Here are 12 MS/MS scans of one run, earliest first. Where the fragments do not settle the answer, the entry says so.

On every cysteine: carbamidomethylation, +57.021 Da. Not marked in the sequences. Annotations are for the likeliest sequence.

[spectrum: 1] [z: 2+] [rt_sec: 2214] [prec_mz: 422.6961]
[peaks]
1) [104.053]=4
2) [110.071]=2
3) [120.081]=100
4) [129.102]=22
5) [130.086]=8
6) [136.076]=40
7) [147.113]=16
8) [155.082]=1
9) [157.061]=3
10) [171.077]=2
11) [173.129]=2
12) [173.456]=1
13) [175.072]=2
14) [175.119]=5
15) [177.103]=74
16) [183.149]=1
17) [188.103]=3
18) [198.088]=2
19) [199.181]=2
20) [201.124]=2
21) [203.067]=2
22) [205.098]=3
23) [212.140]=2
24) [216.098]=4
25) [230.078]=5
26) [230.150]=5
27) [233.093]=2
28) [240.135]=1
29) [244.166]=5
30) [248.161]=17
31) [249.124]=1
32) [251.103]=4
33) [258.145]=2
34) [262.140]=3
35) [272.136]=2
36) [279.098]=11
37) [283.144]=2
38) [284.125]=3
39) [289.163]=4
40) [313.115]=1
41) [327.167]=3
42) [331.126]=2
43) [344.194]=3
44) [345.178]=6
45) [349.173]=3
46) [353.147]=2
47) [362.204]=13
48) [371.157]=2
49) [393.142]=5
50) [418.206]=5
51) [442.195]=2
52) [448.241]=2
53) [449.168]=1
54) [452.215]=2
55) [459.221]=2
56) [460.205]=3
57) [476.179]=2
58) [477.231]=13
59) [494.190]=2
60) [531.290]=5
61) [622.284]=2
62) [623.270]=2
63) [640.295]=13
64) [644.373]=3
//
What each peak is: [(120.081, "imm F"), (129.102, "y1-H2O+"), (130.086, "y1-NH3+"), (136.076, "imm Y"), (147.113, "y1+"), (177.103, "a2+"), (188.103, "int(NT-CO)"), (198.088, "int(NT-H2O)"), (205.098, "b2+"), (216.098, "int(NT)"), (230.078, "int(DN)"), (230.150, "y2-H2O+"), (248.161, "y2+"), (251.103, "int(YD-CO)"), (279.098, "int(YD)"), (313.115, "int(DNT-H2O)"), (331.126, "int(DNT)"), (344.194, "y3-H2O+"), (345.178, "y3-NH3+"), (362.204, "y3+"), (393.142, "int(YDN)"), (459.221, "y4-H2O+"), (460.205, "y4-NH3+"), (477.231, "y4+"), (494.190, "int(YDNT)"), (622.284, "y5-H2O+"), (623.270, "y5-NH3+"), (640.295, "y5+")]
First choice: GFYDNTK (probable)
Error: +1.6 ppm
Residues whose order the peaks leave open: G1-F2

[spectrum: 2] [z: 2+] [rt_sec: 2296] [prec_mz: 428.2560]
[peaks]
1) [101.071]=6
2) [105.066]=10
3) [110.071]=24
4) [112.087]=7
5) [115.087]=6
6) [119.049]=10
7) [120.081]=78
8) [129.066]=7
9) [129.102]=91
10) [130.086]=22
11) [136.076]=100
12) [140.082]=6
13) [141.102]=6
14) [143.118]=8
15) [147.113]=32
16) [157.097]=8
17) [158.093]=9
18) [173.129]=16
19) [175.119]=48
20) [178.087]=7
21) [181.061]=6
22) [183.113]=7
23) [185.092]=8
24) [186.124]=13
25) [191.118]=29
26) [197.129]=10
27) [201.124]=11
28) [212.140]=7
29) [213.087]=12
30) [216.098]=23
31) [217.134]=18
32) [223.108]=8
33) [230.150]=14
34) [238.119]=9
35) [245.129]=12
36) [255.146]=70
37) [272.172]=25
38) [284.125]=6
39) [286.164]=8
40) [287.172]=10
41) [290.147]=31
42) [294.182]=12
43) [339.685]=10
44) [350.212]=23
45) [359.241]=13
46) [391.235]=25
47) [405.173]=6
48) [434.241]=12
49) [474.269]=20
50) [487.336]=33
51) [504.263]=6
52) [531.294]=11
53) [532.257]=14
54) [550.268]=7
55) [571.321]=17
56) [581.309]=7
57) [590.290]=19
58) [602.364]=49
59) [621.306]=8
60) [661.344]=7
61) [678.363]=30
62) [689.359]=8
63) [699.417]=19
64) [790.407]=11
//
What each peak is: [(120.081, "imm F"), (129.102, "y1-H2O+"), (130.086, "y1-NH3+"), (147.113, "y1+"), (186.124, "b2+"), (287.172, "b3+"), (434.241, "b4+"), (581.309, "b5+")]
First choice: KGTFFKK (possible)
Looks chimeric with: YSQITVGKDDR, 3+, precursor 427.89. Ions: y1+ 175.119, y2+ 290.147, y3+ 405.173, y5+ 590.290, y6+ 689.359, y7+ 790.407

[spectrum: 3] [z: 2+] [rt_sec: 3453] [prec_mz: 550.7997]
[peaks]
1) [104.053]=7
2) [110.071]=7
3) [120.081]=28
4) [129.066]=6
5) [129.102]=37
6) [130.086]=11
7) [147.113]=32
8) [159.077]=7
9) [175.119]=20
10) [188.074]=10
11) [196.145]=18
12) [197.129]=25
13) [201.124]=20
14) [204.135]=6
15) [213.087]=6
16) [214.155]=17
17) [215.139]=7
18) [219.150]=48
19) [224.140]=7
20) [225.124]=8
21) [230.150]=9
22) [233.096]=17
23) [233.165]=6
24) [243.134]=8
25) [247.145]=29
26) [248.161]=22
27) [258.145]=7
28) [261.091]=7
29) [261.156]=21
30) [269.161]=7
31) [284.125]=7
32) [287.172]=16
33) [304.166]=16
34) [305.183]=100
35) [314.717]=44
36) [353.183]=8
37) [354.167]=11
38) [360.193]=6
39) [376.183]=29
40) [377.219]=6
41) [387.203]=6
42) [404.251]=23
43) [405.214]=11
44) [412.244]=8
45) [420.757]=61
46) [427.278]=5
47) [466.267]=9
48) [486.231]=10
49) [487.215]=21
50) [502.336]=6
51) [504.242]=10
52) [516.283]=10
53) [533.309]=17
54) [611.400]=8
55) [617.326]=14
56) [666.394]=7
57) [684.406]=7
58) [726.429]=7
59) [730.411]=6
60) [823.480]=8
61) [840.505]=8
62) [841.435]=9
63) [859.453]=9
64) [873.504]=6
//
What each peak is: [(129.102, "y1-H2O+"), (130.086, "y1-NH3+"), (147.113, "y1+"), (204.135, "y2+"), (214.155, "a2+"), (224.140, "b2-H2O+"), (225.124, "b2-NH3+"), (261.156, "y3+"), (353.183, "b3-H2O+"), (354.167, "b3-NH3+"), (466.267, "b4-H2O+"), (486.231, "y5-H2O+"), (487.215, "y5-NH3+"), (504.242, "y5+"), (617.326, "y6+"), (730.411, "y7+"), (841.435, "y8-H2O+"), (859.453, "y8+")]
First choice: QIELIENGGK (confident)
Error: -2.3 ppm
Residues whose order the peaks leave open: Q1-I2, E6-N7

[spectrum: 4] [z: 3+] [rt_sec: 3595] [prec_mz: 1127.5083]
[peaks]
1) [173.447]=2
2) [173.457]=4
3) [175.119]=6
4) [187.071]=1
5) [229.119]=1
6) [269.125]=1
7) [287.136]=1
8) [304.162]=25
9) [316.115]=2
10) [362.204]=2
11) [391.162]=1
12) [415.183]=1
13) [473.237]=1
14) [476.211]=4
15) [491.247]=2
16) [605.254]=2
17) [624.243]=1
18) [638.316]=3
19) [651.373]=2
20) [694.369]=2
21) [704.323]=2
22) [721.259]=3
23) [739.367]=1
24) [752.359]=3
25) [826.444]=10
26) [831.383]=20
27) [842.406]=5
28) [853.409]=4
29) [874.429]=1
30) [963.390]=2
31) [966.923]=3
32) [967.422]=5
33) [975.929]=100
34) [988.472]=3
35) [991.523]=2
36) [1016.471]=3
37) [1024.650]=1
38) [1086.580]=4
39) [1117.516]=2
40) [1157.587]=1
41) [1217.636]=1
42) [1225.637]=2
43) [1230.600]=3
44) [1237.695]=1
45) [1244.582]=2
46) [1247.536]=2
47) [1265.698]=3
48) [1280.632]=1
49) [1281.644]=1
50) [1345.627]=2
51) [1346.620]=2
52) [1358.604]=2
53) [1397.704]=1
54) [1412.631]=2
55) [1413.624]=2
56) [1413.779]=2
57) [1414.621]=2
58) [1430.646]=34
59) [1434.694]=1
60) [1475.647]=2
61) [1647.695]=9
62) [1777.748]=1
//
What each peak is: none made
First choice: unidentified

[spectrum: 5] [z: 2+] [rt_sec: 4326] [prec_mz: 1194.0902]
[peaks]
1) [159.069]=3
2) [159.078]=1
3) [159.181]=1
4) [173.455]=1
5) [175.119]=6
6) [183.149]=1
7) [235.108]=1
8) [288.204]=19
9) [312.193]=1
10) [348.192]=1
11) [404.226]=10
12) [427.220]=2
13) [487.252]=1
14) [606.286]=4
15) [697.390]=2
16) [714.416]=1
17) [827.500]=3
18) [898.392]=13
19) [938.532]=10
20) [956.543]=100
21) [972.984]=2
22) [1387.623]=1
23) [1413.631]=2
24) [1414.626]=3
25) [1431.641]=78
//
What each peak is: none made
First choice: not identified

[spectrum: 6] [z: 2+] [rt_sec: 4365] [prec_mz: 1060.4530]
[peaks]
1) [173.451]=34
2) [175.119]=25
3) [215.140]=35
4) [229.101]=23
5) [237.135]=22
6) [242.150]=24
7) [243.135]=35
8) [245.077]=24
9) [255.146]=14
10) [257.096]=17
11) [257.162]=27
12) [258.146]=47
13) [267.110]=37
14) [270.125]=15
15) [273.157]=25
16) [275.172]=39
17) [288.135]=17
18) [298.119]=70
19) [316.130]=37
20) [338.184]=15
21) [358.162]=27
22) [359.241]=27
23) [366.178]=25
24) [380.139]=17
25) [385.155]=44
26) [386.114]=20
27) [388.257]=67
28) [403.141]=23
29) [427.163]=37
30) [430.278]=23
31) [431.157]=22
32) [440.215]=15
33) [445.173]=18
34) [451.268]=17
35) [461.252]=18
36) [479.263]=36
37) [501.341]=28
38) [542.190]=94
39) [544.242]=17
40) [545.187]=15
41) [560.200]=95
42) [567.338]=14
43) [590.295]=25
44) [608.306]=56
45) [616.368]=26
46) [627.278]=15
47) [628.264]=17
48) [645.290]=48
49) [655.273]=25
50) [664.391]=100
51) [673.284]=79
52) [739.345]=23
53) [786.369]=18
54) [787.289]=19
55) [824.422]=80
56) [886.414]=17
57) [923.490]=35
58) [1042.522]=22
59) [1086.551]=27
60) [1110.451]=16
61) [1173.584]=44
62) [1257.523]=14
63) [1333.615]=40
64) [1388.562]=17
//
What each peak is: none made
First choice: no peptide assigned

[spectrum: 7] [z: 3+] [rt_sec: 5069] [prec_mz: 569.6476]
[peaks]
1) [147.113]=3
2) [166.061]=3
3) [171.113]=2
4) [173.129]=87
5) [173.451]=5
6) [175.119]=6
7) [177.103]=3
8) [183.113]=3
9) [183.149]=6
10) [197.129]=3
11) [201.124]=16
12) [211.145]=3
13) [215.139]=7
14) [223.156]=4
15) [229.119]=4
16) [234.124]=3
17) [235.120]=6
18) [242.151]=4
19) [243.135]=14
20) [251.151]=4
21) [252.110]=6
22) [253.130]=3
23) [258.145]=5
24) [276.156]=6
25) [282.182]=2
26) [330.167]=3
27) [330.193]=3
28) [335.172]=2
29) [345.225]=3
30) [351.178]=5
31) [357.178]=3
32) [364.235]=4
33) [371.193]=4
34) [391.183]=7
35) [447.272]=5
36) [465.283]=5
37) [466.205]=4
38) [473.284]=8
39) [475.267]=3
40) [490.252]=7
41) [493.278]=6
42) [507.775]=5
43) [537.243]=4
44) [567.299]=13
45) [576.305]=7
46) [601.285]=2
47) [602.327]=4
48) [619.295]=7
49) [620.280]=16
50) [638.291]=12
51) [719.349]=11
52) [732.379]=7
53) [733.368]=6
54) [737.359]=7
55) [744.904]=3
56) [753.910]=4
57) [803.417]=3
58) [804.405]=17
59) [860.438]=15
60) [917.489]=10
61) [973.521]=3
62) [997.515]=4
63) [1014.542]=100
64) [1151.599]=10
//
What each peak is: none made
First choice: no reliable match
Some peaks fit a peptide that may have been co-isolated: GGHVDATVLGALEVDEK, 3+, precursor 570.63. Ions: y1+ 147.113, b3+ 252.110, y2+ 276.156, b4+ 351.178, y3+ 391.183, b5+ 466.205, y4+ 490.252, b6+ 537.243, y5+ 619.295, b7+ 638.291, y6+ 732.379, b8+ 737.359, y7+ 803.417, y8+ 860.438, y9+ 973.521

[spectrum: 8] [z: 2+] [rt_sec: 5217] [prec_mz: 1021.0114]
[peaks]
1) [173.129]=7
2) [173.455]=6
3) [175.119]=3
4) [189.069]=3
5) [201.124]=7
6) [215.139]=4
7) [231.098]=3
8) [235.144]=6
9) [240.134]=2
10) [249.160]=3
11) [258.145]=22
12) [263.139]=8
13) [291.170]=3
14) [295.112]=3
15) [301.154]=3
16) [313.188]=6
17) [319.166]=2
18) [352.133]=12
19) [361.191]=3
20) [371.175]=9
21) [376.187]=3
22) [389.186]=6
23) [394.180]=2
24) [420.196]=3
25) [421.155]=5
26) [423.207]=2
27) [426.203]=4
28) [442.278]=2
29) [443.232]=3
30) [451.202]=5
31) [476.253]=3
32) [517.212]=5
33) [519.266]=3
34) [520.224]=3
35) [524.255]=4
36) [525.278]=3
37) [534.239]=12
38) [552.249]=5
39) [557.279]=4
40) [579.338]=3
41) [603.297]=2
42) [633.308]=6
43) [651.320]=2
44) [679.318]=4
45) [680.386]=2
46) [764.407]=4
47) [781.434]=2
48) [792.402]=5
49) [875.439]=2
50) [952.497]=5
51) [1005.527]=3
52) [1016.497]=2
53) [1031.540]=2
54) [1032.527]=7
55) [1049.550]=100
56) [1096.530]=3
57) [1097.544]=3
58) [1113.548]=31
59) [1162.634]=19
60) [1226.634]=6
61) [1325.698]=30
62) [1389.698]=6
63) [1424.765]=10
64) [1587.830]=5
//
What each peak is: none made
First choice: unidentified
Some peaks fit a peptide that may have been co-isolated: SIGMYVYLPGNTTHAIM(ox)R, 2+, precursor 1020.51. Ions: y1+ 175.119, b2+ 201.124, b3+ 258.145, b4+ 389.186, b5+ 552.249, b6+ 651.320, y9+ 1016.497, y10+ 1113.548, y11+ 1226.634, y12+ 1389.698

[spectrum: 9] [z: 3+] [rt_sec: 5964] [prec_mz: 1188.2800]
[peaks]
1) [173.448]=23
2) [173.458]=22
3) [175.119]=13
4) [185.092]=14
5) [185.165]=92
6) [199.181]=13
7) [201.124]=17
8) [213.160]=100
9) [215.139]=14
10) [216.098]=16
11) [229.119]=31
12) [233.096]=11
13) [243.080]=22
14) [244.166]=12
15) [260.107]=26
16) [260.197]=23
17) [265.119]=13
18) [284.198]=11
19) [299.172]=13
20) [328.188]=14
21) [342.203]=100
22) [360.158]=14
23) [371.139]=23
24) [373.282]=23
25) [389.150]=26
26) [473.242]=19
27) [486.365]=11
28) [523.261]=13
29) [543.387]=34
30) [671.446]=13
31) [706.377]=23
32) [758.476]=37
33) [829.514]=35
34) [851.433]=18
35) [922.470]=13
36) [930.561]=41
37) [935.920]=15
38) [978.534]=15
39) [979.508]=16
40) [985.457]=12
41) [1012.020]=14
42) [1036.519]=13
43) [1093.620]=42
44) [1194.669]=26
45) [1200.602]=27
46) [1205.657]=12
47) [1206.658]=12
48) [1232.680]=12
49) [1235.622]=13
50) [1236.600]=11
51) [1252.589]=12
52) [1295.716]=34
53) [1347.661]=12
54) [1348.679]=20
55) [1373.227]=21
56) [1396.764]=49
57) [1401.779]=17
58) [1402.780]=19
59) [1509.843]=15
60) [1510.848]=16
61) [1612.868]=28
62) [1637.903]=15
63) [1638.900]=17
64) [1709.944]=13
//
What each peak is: none made
First choice: no confident match
Some peaks fit a peptide that may have been co-isolated: LVEMQSEGGAAGTVHGSLQAGALTTTYTASQGLLLK, 3+, precursor 1187.61. Ions: b2+ 213.160, y2+ 260.197, b3+ 342.203, y3+ 373.282, b4+ 473.242, y4+ 486.365, y5+ 543.387, y6+ 671.446, y7+ 758.476, y8+ 829.514, y9+ 930.561, y10+ 1093.620, y11+ 1194.669, y12+ 1295.716, y13+ 1396.764, y14+ 1509.843, y16+ 1637.903

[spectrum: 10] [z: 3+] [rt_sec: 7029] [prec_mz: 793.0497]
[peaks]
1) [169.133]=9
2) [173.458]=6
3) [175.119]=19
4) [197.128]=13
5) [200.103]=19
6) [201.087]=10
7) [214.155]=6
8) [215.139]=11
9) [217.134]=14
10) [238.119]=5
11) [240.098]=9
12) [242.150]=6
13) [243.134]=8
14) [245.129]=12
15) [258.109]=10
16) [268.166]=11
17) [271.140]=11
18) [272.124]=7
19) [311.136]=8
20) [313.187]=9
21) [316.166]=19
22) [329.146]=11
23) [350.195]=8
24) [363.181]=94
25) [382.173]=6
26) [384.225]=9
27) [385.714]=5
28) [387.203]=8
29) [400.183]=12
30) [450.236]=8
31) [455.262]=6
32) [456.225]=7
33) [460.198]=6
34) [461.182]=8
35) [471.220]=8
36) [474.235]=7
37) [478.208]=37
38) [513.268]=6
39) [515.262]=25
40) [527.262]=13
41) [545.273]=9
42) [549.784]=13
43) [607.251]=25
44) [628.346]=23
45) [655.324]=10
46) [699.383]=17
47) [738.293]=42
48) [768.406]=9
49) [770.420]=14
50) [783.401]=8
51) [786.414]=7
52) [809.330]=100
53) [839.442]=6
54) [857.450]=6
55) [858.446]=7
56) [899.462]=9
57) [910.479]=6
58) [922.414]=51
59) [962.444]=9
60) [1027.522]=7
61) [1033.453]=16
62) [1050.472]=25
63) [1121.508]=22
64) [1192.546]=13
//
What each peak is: none made
First choice: not identified

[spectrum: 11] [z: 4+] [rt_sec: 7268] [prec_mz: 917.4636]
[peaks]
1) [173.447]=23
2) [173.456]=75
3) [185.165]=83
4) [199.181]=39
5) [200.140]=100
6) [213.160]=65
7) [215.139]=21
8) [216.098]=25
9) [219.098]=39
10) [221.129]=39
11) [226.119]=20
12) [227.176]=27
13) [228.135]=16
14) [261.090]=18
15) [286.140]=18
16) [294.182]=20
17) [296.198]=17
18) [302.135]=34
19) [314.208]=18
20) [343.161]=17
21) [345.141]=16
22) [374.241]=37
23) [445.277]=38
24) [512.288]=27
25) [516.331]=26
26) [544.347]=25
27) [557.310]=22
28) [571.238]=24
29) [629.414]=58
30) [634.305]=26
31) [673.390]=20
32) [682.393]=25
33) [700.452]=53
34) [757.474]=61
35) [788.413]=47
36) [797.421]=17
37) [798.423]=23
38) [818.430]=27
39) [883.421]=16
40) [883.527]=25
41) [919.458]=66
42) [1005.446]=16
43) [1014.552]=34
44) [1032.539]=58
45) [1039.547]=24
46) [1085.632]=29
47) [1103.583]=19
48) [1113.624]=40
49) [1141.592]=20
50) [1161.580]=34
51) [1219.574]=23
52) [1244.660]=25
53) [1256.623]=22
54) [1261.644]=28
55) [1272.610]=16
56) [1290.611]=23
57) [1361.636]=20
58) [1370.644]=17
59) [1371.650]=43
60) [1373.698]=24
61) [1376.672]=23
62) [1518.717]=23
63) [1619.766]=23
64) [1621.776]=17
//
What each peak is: none made
First choice: unassigned
Some peaks fit a peptide that may have been co-isolated: RFVLIAGPCVMESQELMDEVAGGIK, 3+, precursor 917.13. Ions: y4+ 374.241, y5+ 445.277, b4+ 516.331, y6+ 544.347, b5+ 629.414, y7+ 673.390, b6+ 700.452, b7+ 757.474, y8+ 788.413, y9+ 919.458, b9+ 1014.552, y10+ 1032.539, b10+ 1113.624, y11+ 1161.580, b11+ 1244.660, b12+ 1373.698, y13+ 1376.672

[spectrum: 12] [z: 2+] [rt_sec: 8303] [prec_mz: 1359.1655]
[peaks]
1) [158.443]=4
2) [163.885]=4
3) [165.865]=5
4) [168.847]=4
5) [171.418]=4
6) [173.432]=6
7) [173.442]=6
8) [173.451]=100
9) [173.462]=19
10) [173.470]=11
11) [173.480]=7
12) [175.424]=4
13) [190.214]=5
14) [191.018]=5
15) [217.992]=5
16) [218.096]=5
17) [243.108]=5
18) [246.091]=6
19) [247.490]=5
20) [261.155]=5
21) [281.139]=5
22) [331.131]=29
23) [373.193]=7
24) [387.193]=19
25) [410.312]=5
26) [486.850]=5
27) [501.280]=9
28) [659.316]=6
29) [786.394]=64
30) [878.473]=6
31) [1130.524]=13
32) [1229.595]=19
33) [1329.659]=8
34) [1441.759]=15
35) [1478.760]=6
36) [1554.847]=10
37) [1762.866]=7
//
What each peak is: none made
First choice: unknown

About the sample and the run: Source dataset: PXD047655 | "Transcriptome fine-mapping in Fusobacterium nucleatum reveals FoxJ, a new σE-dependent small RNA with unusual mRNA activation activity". The sample was taken from Fusobacterium nucleatum subsp. nucleatum ATCC 23726. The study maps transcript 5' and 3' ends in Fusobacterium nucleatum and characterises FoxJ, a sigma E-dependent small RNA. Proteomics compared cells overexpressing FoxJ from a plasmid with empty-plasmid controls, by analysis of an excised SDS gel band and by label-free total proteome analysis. Peptides were produced with trypsin as the protease. The measurements used Orbitrap Fusion as the mass spectrometer and HCD for fragmentation.